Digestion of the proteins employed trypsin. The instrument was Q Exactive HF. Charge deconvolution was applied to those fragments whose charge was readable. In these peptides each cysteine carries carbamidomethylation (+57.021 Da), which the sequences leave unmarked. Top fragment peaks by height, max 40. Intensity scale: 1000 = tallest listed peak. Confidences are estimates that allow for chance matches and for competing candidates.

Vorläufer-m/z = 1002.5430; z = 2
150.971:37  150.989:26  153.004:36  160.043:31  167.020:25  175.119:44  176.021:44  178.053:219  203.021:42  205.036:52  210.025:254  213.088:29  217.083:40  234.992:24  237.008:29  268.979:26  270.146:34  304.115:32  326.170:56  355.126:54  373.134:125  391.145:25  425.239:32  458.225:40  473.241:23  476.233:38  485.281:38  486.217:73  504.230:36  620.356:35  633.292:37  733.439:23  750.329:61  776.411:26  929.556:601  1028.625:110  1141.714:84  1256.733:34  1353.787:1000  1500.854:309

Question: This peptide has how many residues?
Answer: The peptide is 18 residues long.

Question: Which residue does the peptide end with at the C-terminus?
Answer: Residue: arginine (R).

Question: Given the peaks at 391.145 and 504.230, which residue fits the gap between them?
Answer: The observed gap, 113.085, agrees with the residue mass of leucine or isoleucine (L/I), 113.084.

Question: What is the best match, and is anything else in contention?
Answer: TDSSIFPDLVPVLGIFQR
Confidence in the match: high, 99%

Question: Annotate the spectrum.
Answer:
  175.119 y1
  213.088 int(PD)
  217.083 b2
  304.115 b3
  326.170 int(PDL)
  373.134 b4-H2O
  391.145 b4
  425.239 int(PDLV)
  473.241 int(IFPD)
  476.233 a5
  486.217 b5-H2O
  504.230 b5
  620.356 y5
  633.292 b6-H2O
  733.439 y6
  929.556 y8
  1028.625 y9
  1141.714 y10
  1256.733 y11
  1353.787 y12
  1500.854 y13

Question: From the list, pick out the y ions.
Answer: y1, y5, y6, y8, y9, y10, y11, y12 and y13.